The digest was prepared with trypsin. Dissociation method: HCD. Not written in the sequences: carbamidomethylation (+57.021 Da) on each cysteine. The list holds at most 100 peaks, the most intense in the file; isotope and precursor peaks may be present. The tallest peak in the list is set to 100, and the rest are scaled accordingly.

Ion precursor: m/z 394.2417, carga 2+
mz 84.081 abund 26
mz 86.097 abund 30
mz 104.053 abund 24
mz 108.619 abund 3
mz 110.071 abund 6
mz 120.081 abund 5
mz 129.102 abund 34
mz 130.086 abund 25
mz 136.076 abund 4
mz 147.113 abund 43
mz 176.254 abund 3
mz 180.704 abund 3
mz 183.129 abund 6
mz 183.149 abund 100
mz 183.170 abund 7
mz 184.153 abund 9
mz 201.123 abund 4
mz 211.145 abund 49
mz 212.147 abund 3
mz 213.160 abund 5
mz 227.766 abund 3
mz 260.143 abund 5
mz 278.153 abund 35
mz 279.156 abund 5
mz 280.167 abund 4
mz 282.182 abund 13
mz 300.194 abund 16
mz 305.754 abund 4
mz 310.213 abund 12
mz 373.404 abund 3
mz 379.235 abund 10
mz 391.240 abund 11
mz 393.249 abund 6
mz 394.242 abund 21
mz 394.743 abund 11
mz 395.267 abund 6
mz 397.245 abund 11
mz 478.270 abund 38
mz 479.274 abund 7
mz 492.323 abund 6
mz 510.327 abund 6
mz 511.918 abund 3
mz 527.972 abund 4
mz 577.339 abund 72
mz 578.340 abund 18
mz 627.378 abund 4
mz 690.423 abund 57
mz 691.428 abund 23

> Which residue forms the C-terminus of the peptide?
That is lysine (K).

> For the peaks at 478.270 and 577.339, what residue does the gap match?
The step is 99.069; valine (V) has residue mass 99.068 and matches it.

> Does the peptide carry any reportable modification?
None to report.

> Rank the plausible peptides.
PLVSLMK (secure, 99%)

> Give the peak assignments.
| m/z | ion |
|---|---|
| 183.15 | a2+ |
| 577.34 | y5+ |
| 690.42 | y6+ |
| 211.15 | b2+ |
| 147.11 | y1+ |
| 478.27 | y4+ |
| 278.15 | y2+ |
| 129.10 | y1-H2O+ |
| 86.10 | L/I immonium |
| 84.08 | K-NH3 immonium |
| 130.09 | y1-NH3+ |
| 104.05 | M immonium |
| 691.43 | y6+ isotope |
| 394.24 | precursor++ |
| 578.34 | y5+ isotope |
| 300.19 | int. LVS |
| 282.18 | int. LVS-H2O |
| 310.21 | b3+ |
| 397.25 | b4+ |
| 394.74 | precursor++ isotope |
| 391.24 | y3+ |
| 379.24 | b4-H2O+ |
| 184.15 | a2+ isotope |
| 479.27 | y4+ isotope |
| 510.33 | b5+ |
| 492.32 | b5-H2O+ |
| 279.16 | y2+ isotope |
| 260.14 | y2-H2O+ |
| 213.16 | int. LV |
| 280.17 | y5-H2O++ |
| 201.12 | int. SL |
| 212.15 | b2+ isotope |